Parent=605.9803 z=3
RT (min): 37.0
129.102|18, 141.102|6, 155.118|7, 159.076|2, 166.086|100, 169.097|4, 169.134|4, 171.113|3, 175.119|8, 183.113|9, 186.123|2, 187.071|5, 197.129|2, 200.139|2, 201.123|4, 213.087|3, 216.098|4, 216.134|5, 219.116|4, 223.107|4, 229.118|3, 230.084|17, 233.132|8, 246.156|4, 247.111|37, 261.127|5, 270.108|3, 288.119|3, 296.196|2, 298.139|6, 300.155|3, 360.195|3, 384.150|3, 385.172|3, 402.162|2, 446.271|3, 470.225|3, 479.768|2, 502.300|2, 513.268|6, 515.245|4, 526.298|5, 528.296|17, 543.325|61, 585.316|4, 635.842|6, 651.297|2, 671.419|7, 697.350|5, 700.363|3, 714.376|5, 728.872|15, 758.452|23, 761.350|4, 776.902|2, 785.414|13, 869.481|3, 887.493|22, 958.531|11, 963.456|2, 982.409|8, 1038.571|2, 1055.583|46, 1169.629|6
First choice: VM[Oxidation]LGETNPAESKPGTIR
Chance of being right: 99%
Mods: oxidation on M2
Precursor mass error: -0.3 ppm
Matched intensity: 67%
Bonds covered: 13 of 16
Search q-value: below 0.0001
Species: Dicentrarchus labrax
Order not fixed by the main ion series: V1-M2, G14-I16
Peak labels:
- int(PA-CO), 141.10
- int(GT), 159.08
- int(PA), 169.10
- int(LG), 171.11
- y1, 175.12
- b2-CH4SO, 183.11
- y3-H2O++, 186.12
- int(GE), 187.07
- int(TN), 216.10
- int(SK), 216.13
- a2, 219.12
- int(M[Oxidation]L-CO), 233.13
- b2, 247.11
- int(M[Oxidation]L), 261.13
- int(GET-H2O), 270.11
- int(GET), 288.12
- b3-CH4SO, 296.20
- int(PAE), 298.14
- int(LGE), 300.16
- b3, 360.20
- int(PAES), 385.17
- int(GETN), 402.16
- y4, 446.27
- y9++, 479.77
- int(PAESK), 513.27
- y5-NH3, 526.30
- y10++, 528.30
- y5, 543.33
- y11++, 585.32
- y12++, 635.84
- y6, 671.42
- b7-CH4SO, 697.35
- y13++, 700.36
- y14++, 728.87
- y7, 758.45
- b7, 761.35
- y15-NH3++, 776.90
- y15++, 785.41
- y8-H2O, 869.48
- y8, 887.49
- y9, 958.53
- y10, 1055.58
- y11, 1169.63

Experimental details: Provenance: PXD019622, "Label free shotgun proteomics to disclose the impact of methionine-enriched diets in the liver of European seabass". The sample was prepared from Dicentrarchus labrax. Sample conditions: material: liver; time: 85 days of feeding. Enzyme used for proteolysis: trypsin. What were the spectra measured on? Q Exactive.